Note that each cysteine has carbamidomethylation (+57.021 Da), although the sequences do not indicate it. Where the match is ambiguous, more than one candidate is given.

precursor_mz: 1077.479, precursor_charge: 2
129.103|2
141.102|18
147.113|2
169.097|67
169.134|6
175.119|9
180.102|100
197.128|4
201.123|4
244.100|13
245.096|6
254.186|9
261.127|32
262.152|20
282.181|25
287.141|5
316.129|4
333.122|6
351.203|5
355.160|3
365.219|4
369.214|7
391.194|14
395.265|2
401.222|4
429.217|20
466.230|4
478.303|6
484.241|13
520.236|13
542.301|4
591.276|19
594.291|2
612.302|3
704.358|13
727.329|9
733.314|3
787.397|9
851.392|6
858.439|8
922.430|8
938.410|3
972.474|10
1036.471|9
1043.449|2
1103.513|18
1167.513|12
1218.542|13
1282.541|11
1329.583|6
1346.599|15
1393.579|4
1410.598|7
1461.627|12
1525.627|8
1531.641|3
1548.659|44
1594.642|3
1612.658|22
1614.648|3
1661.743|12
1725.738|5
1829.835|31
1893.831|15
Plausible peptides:
#1 LM[Oxidation]PAISDQDMNAM[Oxidation]LAEESR 99%
Modified residues: oxidation on M2 and oxidation on M13; Chemical formula: C86H144N24O34S3; Bonds covered: 16 of 18; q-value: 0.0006; Stretches of unproven order: L1-M2, P3-A4
Assignments:
1548.66: y14-CH4SO
261.13: b2
1829.84: y17-CH4SO
282.18: int. PAI
1612.66: y14
429.22: b4
262.15: y2
591.28: y5
1103.51: y10-CH4SO
1893.83: y17
1346.60: y12-CH4SO
391.19: y3
520.24: y4
1218.54: y11-CH4SO
704.36: y6
484.24: int. PAISD
1661.74: y15-CH4SO
1461.63: y13-CH4SO
1167.51: y10
1282.54: y11
972.47: y9-CH4SO
175.12: y1
1036.47: y9
787.40: y7-CH4SO
922.43: y8
1525.63: y13
1410.60: y12
369.21: int. PAIS
851.39: y7
333.12: int. NAM[Oxidation]
478.30: b5-CH4SO
1725.74: y15
365.22: b4-CH4SO
401.22: a4
542.30: b5
1393.58: y12-NH3
197.13: b2-CH4SO
1594.64: y14-H2O
938.41: y17-H2O(2+)
612.30: int. PAISDQ

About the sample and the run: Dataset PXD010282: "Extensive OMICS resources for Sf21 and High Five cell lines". The study covers Spodoptera frugiperda and Trichoplusia ni. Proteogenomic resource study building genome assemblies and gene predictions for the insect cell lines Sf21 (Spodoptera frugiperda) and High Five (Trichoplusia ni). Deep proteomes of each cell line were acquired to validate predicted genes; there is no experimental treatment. The sample: strain: Sf21; material: cells; extract: tryptic peptides, high pH reversed-phase prefractionated; method: MaxQuant Andromeda peak list, HCD FTMS. Peptides were produced with trypsin as the protease. Peaks come from MaxQuant's processed lists, in which most multiply charged fragments are given as 1+.